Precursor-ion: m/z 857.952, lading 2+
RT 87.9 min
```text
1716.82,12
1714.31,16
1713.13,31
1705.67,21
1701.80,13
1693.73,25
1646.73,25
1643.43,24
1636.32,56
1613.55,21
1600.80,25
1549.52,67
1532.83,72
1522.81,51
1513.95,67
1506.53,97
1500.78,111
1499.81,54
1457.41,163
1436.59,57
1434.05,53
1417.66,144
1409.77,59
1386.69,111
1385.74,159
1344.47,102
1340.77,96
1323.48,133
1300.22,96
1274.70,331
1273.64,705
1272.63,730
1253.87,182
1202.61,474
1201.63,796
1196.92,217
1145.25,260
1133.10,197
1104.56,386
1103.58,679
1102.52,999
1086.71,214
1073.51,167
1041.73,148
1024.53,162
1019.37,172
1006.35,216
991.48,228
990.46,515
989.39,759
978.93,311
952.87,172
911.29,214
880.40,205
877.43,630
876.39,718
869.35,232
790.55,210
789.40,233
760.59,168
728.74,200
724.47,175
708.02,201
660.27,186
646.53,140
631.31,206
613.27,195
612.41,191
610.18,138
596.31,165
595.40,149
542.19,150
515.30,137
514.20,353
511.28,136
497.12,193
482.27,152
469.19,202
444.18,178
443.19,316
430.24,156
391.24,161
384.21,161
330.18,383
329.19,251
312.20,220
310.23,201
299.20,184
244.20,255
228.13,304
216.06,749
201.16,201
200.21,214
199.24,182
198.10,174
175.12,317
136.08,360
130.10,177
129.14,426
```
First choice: NTNLAVLISELNEER, 0.99
Mods: none
Theoretical neutral mass: 1713.8897 Da
Explained intensity: 47%
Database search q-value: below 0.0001
Neutral mass: 1713.889 Da
Assignments:
1102.52: y9
1201.63: y10
989.39: y8
216.06: b2
1272.63: y11
876.39: y7
1273.64: y11 isotope
1103.58: y9 isotope
990.46: y8 isotope
1202.61: y10 isotope
330.18: b3
514.20: b5
175.12: y1
443.19: b4
789.40: y6
312.20: b3-H2O
613.27: b6
497.12: b5-NH3
660.27: y5
198.10: b2-H2O
596.31: b6-NH3
1385.74: y12
595.40: b6-H2O
515.30: b5 isotope
1386.69: y12 isotope
1499.81: y13
1522.81: b14-H2O
1600.80: y14

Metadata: Sample: Xenopus laevis. The sample: material: egg extract; extract: biotinylated H3.3 N-terminal tail peptide pull-down, streptavidin beads. Proteins were subjected to digestion with trypsin. Fragment spectra were generated by HCD and measured on Orbitrap Fusion. Fragment masses are of low resolution, good to about 0.5 m/z.